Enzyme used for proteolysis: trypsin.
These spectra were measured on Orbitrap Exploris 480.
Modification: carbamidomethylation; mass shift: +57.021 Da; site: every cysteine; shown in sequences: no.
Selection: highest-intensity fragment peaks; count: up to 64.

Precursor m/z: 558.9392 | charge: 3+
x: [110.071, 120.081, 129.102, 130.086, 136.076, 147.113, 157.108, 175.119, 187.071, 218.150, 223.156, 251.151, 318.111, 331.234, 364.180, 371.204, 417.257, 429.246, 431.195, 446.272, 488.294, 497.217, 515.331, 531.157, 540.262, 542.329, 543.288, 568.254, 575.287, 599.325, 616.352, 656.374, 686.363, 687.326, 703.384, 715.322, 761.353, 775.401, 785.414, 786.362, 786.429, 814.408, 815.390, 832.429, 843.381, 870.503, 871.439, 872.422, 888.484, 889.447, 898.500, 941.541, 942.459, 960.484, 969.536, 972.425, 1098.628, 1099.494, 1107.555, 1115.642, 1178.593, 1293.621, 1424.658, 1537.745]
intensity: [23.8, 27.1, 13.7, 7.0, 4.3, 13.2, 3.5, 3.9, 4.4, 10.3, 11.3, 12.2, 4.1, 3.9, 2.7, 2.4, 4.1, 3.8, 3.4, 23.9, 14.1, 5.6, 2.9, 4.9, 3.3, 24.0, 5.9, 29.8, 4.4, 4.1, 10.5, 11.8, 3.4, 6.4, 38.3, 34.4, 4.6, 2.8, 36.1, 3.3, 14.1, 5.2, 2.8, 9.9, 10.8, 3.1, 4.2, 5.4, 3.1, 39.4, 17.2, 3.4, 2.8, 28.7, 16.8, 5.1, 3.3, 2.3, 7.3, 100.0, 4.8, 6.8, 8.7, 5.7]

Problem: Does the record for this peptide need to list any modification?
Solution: No, none to report.

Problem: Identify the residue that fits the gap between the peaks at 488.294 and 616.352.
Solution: The difference is 128.058, which corresponds to glutamine (Q), residue mass 128.059.

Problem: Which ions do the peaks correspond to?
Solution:
imm(H) 110.071
imm(F) 120.081
y1-H2O+ 129.102
y1-NH3+ 130.086
y1+ 147.113
int DA 187.071
a2+ 223.156
b2+ 251.151
int MDA 318.111
b3-H2O+ 364.180
y3+ 417.257
int LMDA 431.195
y4+ 488.294
b4+ 497.217
a5+ 540.262
b5+ 568.254
y5-NH3+ 599.325
y5+ 616.352
y6-NH3+ 686.363
a6+ 687.326
y6+ 703.384
b6+ 715.322
b7+ 786.362
y7-H2O+ 814.408
a8+ 815.390
y7+ 832.429
b8+ 843.381
y8-H2O+ 871.439
y8-NH3+ 872.422
y8+ 889.447
y9+ 960.484
b9+ 972.425
y10+ 1107.555
y11+ 1178.593
y12+ 1293.621
y13+ 1424.658
y14+ 1537.745

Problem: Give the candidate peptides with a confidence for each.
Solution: HLMDAFAGESQANRK
Assignment confidence: 99%